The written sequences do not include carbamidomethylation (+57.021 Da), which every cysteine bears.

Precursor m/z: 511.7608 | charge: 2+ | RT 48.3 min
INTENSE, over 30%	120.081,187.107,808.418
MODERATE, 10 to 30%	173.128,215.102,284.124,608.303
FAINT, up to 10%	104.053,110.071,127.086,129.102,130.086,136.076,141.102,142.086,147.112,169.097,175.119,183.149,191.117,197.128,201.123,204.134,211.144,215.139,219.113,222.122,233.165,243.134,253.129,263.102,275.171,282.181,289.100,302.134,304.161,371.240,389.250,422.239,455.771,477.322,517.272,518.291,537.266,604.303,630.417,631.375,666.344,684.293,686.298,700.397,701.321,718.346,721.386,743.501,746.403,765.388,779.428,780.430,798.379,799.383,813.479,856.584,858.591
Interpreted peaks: 147.11 -> y1 | 204.13 -> y2 | 275.17 -> y3 | 422.24 -> y4 | 537.27 -> y5 | 608.30 -> y6 | 721.39 -> y7 | 808.42 -> y8 | 215.10 -> b2 | 302.13 -> b3 | 129.10 -> y1-H2O | 130.09 -> y1-NH3 | 284.12 -> b3-H2O | 187.11 -> a2 | 173.13 -> int(SL-CO) | 191.12 -> int(FA-CO) | 201.12 -> int(SL) | 219.11 -> int(FA) | 263.10 -> int(DF) | 120.08 -> immonium F
Ranking:
* DVSLADFAGK, probability 0.99
Chemical formula: C45H71N11O16; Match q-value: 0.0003; Order taken from the database: D1-V2

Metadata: Proteolysis was carried out with trypsin. Spectra from Orbitrap Fusion, fragmentation method HCD.